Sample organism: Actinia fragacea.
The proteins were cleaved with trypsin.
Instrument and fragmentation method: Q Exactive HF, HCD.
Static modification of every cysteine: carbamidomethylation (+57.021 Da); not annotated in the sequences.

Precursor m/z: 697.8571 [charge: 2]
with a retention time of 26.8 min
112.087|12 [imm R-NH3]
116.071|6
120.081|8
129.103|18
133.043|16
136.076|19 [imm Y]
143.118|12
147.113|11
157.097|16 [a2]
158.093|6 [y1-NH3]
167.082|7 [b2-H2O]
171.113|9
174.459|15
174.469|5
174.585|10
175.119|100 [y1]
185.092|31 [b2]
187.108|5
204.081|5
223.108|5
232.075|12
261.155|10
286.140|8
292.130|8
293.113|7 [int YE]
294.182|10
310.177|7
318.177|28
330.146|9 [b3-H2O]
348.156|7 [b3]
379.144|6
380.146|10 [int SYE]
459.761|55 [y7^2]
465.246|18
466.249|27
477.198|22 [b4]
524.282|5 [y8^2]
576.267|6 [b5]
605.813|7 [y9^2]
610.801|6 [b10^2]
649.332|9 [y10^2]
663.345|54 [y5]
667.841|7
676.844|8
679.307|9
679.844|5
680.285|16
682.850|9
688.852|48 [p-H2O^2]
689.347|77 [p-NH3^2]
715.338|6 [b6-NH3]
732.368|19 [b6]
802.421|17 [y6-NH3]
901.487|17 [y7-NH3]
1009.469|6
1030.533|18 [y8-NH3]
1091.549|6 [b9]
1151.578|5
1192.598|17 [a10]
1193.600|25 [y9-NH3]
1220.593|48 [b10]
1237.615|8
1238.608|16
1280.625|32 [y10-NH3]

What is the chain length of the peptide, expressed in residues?
11 residues long.

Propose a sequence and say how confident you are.
PSYEVRPVYER (confidence 0.99)

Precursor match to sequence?
Against the calculated m/z of 697.8568, the error is +0.5 ppm.

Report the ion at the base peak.
The signal at m/z 175.119 corresponds to y1, namely the last residue (R), charge 1+.